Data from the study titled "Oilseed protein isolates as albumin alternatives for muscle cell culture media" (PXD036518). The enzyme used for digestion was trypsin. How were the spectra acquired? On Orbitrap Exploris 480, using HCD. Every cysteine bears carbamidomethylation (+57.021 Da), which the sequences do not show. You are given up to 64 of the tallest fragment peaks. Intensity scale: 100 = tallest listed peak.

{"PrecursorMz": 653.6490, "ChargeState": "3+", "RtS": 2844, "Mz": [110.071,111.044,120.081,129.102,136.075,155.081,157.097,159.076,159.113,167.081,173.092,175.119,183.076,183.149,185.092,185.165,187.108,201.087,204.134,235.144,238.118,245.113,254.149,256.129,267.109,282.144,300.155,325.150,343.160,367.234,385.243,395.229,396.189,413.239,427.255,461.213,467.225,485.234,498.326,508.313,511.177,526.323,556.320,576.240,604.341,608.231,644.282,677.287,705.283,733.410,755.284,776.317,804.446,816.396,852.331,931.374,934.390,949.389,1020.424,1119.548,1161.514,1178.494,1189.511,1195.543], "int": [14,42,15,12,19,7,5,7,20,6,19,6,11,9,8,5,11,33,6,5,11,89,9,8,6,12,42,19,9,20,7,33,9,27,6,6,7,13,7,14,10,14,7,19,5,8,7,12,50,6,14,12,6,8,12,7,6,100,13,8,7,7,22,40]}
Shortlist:
- EAVILPSASAAPPHEDEPE, very strong
Molecular formula: C85H131N21O32 | Calculated monoisotopic mass: 1957.9269 Da | Error: -0.9 ppm | Matched intensity: 63% | Bond coverage: 10 of 18 | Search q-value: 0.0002 | From protein: BnaC04g15710D protein (BnaC04g15710D, A0A078FTS7) | Location: 445-463 | Protein's organism: Brassica napus | Measured neutral mass: 1957.925 Da
Interpreted peaks: y8 = 949.39 | y2 = 245.11 | int(PPHEDE) = 705.28 | b3 = 300.16 | b4-H2O = 395.23 | b2 = 201.09 | b4 = 413.24 | a2 = 173.09 | int(PPHED) = 576.24 | H immonium = 110.07 | y6 = 755.28 | b5-H2O = 508.31 | b5 = 526.32 | int(PSASAA) = 485.23 | y9 = 1020.42 | b3-H2O = 282.14 | y7 = 852.33 | b2-H2O = 183.08 | int(PSA-H2O) = 238.12 | int(HEDE) = 511.18 | int(PSAS) = 343.16 | int(PHEDE) = 608.23 | int(PS) = 185.09 | int(PSA) = 256.13 | a4 = 385.24 | int(SA) = 159.08 | y8-H2O = 931.37 | a5 = 498.33 | y11 = 1178.49 | int(PPHE) = 461.21 | int(PS-H2O) = 167.08 | int(HE) = 267.11 | int(PS-CO) = 157.10